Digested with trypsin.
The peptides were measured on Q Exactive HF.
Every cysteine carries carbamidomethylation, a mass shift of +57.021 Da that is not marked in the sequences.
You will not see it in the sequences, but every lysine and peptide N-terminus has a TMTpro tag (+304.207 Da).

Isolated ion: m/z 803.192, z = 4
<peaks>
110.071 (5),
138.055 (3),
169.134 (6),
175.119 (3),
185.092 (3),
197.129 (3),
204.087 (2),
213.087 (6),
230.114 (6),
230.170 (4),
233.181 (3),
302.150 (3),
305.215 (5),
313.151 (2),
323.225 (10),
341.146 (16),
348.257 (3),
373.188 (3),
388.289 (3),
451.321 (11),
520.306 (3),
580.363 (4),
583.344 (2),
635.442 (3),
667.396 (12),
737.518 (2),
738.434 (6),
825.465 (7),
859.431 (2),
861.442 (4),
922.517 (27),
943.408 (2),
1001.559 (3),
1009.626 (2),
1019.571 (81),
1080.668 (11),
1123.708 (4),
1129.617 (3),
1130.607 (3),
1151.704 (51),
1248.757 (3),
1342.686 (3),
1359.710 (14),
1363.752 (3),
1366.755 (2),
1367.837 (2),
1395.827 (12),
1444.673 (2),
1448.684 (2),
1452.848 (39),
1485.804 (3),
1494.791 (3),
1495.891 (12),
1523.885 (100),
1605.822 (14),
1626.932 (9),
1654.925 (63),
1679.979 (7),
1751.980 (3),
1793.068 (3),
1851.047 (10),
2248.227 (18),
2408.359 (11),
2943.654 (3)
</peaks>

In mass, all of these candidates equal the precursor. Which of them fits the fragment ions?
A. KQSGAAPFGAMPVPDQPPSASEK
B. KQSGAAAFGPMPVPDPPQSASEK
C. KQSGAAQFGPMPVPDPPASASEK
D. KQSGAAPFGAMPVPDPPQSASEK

A, sequence KQSGAAPFGAMPVPDQPPSASEK. Per candidate, the matched b and y ions number 19 for A, 14 for B, 9 for C and 17 for D.

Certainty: 0.99
Peak annotations: 169.134 is internal-PV-CO, 185.092 is internal-PS, 197.129 is internal-PV, 213.087 is internal-PD, 302.150 is internal-PFG, 305.215 is tag ion, 341.146 is internal-PDQ, 373.188 is internal-APFG, 451.321 is y1, 580.363 is y2, 667.396 is y3, 737.518 is b1, 738.434 is y4, 825.465 is y5, 922.517 is y6, 1001.559 is y7-H2O, 1009.626 is b4, 1019.571 is y7, 1080.668 is b5, 1123.708 is a6, 1129.617 is y8-H2O, 1130.607 is y8-NH3, 1151.704 is b6, 1248.757 is b7, 1342.686 is y10-NH3, 1359.710 is y10, 1367.837 is a8, 1395.827 is b8, 1452.848 is b9, 1495.891 is a10, 1523.885 is b10, 1626.932 is a11, 1654.925 is b11, 1751.980 is b12, 1851.047 is b13